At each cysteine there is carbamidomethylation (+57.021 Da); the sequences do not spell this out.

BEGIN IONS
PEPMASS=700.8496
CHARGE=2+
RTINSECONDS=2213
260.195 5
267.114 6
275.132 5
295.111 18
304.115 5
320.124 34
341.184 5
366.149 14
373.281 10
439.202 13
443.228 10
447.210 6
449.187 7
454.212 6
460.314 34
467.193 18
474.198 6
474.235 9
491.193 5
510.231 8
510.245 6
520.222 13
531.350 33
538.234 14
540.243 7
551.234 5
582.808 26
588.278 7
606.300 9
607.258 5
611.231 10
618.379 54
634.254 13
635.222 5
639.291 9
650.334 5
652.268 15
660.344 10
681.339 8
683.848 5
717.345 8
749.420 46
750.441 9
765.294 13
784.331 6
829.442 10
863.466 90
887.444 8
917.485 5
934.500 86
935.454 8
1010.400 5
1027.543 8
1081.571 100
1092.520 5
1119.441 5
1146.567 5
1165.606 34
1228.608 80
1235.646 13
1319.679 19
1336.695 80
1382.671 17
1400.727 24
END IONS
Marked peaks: {"y2": 260.20, "int(M(+15.99)F-28)": 267.11, "int(M(+15.99)F)": 295.11, "b3": 320.12, "int(AM(+15.99)F)": 366.15, "y3": 373.28, "a4": 439.20, "b4-18": 449.19, "y4": 460.31, "b4": 467.19, "b5-64": 474.24, "b5-18": 520.22, "y5": 531.35, "b5": 538.23, "b6-64": 588.28, "y11-17^2": 606.30, "y6": 618.38, "y12^2": 650.33, "b6": 652.27, "y7": 749.42, "b7-18": 765.29, "y8": 863.47, "y9-17": 917.49, "y9": 934.50, "b10-18": 1010.40, "y10": 1081.57, "y11": 1228.61, "y12-64": 1235.65}
Potential peptides:
1) TAM(+15.99)FANMSASLIK: 0.99
Chemical formula: C60H101N15O19S2
Calculated monoisotopic mass: 1399.6840 Da
Precursor mass error: +0.5 ppm
Matched intensity: 65%
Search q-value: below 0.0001
Protein: Large ribosomal subunit protein bL17 (rplQ, B8H4G0)
Residues: 18-30
Observed mass: 1399.685 Da
Residues whose order the peaks leave open: I12-K13

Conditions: Organism: Caulobacter vibrioides NA1000. Experimental condition: strain: NA1000; material: whole cells. The protein sample was treated with trypsin for digestion. Spectra were acquired on timsTOF Pro.